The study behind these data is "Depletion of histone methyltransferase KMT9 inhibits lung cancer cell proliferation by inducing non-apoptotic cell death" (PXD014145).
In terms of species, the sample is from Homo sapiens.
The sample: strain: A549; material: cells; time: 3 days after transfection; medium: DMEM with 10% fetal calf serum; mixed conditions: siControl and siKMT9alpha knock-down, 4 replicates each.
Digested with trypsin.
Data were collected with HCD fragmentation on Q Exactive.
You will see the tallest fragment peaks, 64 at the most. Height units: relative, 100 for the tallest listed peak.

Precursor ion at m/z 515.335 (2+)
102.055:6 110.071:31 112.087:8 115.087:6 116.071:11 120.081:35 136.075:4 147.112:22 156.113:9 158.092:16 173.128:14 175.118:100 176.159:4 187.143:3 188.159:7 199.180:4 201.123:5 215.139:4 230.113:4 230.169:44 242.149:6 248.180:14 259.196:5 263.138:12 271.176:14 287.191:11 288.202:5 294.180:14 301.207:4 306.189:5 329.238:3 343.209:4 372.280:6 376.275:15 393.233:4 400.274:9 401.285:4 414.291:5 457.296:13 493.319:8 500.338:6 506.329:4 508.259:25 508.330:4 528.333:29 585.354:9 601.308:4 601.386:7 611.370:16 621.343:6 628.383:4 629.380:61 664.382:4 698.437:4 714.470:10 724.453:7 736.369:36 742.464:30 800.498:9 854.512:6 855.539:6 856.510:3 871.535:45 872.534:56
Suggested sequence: [TMT6plex]-GLGATLLR
Estimated probability: 99%
Also possible: nothing close
Measured neutral mass: 1028.655 Da
Peak labels:
112.087 → imm. R-NH3
158.092 → y1-NH3
175.118 → y1
230.113 → int(GAT)
230.169 → whole tag
242.149 → int(LGA)
259.196 → a1
271.176 → y2-NH3
287.191 → b1
288.202 → y2
372.280 → a2
400.274 → b2
401.285 → y3
457.296 → b3
500.338 → a4
506.329 → p-H2O²⁺
528.333 → b4
601.386 → a5
611.370 → b5-H2O
629.380 → b5
714.470 → a6
724.453 → b6-H2O
742.464 → b6